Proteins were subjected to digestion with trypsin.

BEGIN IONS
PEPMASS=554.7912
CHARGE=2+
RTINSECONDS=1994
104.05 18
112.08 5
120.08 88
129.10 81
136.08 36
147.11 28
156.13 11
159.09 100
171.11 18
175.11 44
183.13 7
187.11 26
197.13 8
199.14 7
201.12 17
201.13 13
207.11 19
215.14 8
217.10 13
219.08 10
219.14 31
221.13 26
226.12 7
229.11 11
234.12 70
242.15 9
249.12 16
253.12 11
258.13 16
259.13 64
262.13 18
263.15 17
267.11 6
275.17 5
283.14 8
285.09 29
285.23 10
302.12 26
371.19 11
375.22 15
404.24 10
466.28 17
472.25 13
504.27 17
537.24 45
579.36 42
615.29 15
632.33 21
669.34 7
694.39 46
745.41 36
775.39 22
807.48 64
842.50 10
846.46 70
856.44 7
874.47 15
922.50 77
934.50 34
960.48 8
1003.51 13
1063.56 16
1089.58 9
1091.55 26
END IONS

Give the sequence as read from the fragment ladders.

The precursor's neutral mass is 1107.568 Da, given m/z 554.7912 and charge 2+.

y ions: C-terminus first, starting mass water plus a proton (19.018):
y 466.28: +447.26 = a gap, left open
y 579.36: +113.08 = L/I
y 694.39: +115.03 = D
y 807.48: +113.09 = L/I
y 922.50: +115.02 = D
Intact peptide (MH+) less the final y ion: 186.08 = W

Together the steps give WDLDL<447.26>, with each open stretch written as its mass. Mass does not tell L from I, so L stands for either.

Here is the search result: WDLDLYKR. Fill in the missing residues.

The gap of 447.26 is YKR, calculated 447.259.
The peptide's calculated mass is 1107.571 Da.

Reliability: 98%
Interpreted peaks: y3 +YKR at 466.28; y4 +L at 579.36; y5 +D at 694.39; y6 +L at 807.48; y6++ at 404.24; y7 +D at 922.50; Imm-Y at 136.08